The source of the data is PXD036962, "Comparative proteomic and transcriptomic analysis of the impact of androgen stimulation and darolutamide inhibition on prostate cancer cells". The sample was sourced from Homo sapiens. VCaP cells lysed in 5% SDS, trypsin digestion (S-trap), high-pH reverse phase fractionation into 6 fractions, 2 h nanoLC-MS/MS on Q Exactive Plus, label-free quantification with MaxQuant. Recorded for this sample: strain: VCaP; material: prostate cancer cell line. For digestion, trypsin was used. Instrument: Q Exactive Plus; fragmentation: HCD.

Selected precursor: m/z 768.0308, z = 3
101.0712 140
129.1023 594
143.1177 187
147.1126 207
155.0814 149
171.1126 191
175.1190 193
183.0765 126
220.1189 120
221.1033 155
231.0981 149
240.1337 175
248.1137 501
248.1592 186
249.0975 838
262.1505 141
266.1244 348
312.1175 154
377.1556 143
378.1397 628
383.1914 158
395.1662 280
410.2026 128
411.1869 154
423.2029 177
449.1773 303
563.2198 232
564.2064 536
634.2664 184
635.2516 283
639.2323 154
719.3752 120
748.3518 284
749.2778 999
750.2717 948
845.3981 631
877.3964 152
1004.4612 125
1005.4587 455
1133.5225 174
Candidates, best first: {"QAEVAN(deam)QETKEDLPAENGETK": "30%", "QAEVANQETKEDLPAENGETK as its M+1 isotope": "20%", "QAEVANQ(deam)ETKEDLPAENGETK": "5%"}
Peak identities for the first candidate:
ion	m/z
y8	845.40
y1-H2O	129.10
y5-NH3++	266.12
y7	748.35
y1	147.11
y2	248.16
y8++	423.20
b4-NH3	411.19
b3-NH3	312.12
a1	101.07
b4-H2O	410.20
b2-NH3	183.08